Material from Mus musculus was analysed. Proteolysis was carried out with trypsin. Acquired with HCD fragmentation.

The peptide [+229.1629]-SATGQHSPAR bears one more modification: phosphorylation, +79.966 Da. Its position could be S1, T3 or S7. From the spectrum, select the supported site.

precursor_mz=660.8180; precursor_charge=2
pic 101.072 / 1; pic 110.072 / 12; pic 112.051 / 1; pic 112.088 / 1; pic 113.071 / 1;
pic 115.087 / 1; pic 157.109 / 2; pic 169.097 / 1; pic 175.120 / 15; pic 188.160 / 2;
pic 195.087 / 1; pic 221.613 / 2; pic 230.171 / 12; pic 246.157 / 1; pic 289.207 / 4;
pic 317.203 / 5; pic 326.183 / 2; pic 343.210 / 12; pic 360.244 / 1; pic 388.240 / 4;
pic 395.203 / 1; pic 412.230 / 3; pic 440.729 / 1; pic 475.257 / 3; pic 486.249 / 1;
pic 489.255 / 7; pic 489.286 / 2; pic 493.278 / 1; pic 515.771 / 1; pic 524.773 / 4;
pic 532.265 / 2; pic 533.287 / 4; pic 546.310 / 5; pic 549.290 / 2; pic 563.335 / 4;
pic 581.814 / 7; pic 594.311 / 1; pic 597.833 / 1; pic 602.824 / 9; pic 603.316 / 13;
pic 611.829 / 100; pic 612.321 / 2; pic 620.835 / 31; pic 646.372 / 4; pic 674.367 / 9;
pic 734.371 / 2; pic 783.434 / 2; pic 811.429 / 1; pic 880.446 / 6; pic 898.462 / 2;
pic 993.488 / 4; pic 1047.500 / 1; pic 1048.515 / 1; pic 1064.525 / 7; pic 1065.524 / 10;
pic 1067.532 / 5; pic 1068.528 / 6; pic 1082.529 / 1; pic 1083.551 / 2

The modification is placed on S7, which gives [+229.1629]-SATGQHS[+79.9663]PAR. Ion evidence (b3 at 489.286, b4 at 546.310 and b5 at 674.367) fits S7, not T3. b1 at 317.203, b4 at 546.310 and b5 at 674.367 can be explained by S7 but not by S1.

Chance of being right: 99%
Explained peaks: y1 (175.120) | y2 (246.157) | y3 (343.210) | b1 (317.203) | b2 (388.240) | b3 (489.286) | b4 (546.310) | b5 (674.367) | b6 (811.429) | y1-H2O (157.109) | y3-NH3 (326.183) | y4-H3PO4 (412.230) | y5-H3PO4 (549.290) | y7-H3PO4 (734.371) | b7-H3PO4 (880.446) | b7-H3PO4(2+) (440.729) | b8-H3PO4(2+) (489.255) | b9-H3PO4(2+) (524.773) | a1 (289.207) | a2 (360.244) | a5 (646.372) | a6 (783.434) | precursor-H3PO4(2+) (611.829) | int PA (169.097) | imm. Q (101.072) | imm. H (110.072) | imm. R-NH3 (112.088) | whole tag (230.171)